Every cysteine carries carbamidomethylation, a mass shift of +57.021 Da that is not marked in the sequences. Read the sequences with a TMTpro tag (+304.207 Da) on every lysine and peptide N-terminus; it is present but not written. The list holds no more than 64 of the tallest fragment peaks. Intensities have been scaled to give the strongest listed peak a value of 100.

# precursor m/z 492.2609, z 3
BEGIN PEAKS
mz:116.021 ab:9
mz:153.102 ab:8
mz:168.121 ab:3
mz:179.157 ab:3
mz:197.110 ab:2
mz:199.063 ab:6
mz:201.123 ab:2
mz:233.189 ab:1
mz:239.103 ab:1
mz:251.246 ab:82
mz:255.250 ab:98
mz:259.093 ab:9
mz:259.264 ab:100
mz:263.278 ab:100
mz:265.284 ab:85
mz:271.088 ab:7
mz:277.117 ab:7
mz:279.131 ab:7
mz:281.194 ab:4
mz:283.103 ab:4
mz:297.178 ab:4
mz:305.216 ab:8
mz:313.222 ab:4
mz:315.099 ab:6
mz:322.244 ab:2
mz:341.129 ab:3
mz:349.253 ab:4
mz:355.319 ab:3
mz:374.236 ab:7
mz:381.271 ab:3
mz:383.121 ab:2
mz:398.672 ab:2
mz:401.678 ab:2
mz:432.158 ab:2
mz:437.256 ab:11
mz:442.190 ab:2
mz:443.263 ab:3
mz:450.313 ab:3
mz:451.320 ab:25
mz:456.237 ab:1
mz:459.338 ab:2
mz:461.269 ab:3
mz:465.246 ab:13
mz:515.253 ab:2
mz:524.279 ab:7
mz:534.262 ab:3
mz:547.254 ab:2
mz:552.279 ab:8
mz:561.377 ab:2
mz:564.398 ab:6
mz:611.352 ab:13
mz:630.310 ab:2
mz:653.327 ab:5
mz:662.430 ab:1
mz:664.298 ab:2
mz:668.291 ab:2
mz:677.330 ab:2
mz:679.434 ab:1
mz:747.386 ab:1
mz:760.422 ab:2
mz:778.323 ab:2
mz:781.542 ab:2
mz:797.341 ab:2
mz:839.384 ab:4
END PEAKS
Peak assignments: 451.320 (y1); 564.398 (y2); 679.434 (y3); 465.246 (b1); 552.279 (b2); 534.262 (b2-18); 437.256 (a1); 524.279 (a2); 653.327 (a3); 305.216 (whole tag)
Candidate: CSEDDLK
Reliability: probable, 90%
Matched intensity: 12%; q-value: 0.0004; Stretches of unproven order: E3-D4

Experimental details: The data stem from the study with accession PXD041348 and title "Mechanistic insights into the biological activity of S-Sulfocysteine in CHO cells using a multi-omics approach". The sample under study is from Cricetulus griseus. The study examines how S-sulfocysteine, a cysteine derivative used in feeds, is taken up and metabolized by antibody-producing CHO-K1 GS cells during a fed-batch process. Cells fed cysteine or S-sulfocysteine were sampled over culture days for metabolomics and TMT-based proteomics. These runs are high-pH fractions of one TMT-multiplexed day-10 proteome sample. Conditions of this sample: run type: fraction series; strain: CHO-K1 GS; material: cells; extract: tryptic peptides, high pH reversed-phase fraction; fraction: fraction 1. Protease for the digest: trypsin. Source instrument: timsTOF Pro.